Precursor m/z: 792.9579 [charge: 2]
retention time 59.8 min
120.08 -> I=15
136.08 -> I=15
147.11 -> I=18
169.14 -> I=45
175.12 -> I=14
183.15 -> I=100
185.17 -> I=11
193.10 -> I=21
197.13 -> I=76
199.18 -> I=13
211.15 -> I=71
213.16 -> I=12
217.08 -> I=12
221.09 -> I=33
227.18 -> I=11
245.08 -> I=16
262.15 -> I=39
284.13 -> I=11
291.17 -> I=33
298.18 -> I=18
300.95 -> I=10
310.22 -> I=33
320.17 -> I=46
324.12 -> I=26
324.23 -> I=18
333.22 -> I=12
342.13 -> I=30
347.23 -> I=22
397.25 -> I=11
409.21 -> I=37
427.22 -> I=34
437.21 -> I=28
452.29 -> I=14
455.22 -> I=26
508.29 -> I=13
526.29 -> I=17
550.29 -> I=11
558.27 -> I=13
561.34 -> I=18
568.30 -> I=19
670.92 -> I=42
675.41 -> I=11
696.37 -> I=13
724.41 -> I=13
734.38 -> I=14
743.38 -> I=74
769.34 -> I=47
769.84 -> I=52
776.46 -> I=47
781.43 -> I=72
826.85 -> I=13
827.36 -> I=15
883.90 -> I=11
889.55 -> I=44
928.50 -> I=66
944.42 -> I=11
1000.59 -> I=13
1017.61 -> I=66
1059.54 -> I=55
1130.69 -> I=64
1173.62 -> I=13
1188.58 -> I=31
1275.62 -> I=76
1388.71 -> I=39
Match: EDPILQITQTVSLK
Confidence in the match: confident, 99%
Monoisotopic mass: 1583.8770 Da
Error: +15.3 ppm
Intensity explained: 29%
Cleavages seen: 9 of 13
Residues whose order the peaks leave open: E1-D2, Q9-V11, S12-L13
What each peak is: 147.11 (y1); 347.23 (y3); 675.41 (y6); 776.46 (y7); 889.55 (y8); 1017.61 (y9); 1130.69 (y10); 670.92 (y12^2); 245.08 (b2); 342.13 (b3); 455.22 (b4); 568.30 (b5); 696.37 (b6); 324.12 (b3-H2O); 437.21 (b4-H2O); 550.29 (b5-H2O); 217.08 (a2); 427.22 (a4); 324.23 (int(PIL)); 452.29 (int(PILQ))
Likely also present: VPLSEMFGYATTLR/2 at m/z 792.92, with 175.12 (y1); 197.13 (b2); 310.22 (b3); 397.25 (b4); 526.29 (b5); 561.34 (y5); 724.41 (y6); 781.43 (y7); 928.50 (y8); 1059.54 (y9); 1188.58 (y10); 1275.62 (y11); 1388.71 (y12)

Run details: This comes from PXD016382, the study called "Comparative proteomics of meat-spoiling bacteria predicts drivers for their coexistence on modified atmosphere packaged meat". Sample conditions: material: bacterial cells; medium: meat simulation medium; time: exponential growth phase. Digestion of the proteins employed trypsin. Acquisition: HCD on Q Exactive HF-X.